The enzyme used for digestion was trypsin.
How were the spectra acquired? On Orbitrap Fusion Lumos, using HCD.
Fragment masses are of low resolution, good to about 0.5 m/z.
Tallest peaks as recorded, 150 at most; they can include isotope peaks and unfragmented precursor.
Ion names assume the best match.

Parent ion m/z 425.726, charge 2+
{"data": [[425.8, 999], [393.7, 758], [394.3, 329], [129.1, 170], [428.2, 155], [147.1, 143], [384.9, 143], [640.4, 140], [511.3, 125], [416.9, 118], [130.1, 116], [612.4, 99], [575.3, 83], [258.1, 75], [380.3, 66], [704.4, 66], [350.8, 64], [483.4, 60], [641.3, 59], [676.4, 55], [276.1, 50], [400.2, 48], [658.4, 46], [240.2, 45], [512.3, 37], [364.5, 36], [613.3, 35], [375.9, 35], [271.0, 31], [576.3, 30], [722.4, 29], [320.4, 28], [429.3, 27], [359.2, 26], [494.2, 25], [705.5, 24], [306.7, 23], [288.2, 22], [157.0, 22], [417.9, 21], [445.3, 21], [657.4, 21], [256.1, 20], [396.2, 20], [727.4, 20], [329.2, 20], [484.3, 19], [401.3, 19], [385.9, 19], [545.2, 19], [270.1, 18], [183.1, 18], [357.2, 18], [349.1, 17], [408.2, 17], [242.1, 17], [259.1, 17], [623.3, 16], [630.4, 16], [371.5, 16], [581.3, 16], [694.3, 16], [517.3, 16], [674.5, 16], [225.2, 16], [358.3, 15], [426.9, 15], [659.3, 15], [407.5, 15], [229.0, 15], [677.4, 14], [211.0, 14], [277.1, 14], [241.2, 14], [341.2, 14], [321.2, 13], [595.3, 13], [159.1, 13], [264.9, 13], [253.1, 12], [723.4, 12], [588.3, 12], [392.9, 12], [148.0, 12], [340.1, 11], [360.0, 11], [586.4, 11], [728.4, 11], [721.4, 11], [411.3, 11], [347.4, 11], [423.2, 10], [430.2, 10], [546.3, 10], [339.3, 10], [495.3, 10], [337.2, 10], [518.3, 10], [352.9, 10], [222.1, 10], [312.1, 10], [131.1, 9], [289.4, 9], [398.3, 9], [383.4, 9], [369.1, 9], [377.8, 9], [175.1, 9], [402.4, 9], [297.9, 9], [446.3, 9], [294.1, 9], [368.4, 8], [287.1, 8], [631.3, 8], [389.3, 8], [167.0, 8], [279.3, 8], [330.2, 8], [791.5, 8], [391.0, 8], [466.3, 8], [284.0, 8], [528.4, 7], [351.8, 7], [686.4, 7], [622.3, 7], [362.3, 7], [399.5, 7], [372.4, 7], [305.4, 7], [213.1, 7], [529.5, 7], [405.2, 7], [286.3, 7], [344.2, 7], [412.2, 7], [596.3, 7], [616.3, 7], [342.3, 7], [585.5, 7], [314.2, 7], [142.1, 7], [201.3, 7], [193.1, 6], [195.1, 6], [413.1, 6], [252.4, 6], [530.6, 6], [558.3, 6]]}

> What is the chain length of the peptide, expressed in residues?
Residues: 7.

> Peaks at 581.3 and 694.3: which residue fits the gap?
The spacing of 113.0 matches leucine or isoleucine (L/I), whose residue mass is 113.1.

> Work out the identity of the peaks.
y1 (147.1); y2 (276.1); y4 (494.2); y5 (581.3); y6 (694.3); b2 (270.1); b3 (357.2); b4 (428.2); b5 (575.3); b6 (704.4); y2-H2O (258.1); a2 (242.1); a3 (329.2); a1 or y1-H2O (129.1); p-H2O²⁺ (416.9); b4 M+1 (429.3); y4 M+1 (495.3); b5 M+1 (576.3); b6 M+1 (705.5)

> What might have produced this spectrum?
RLSAM(+15.99)EK
Confidence: very strong, 99%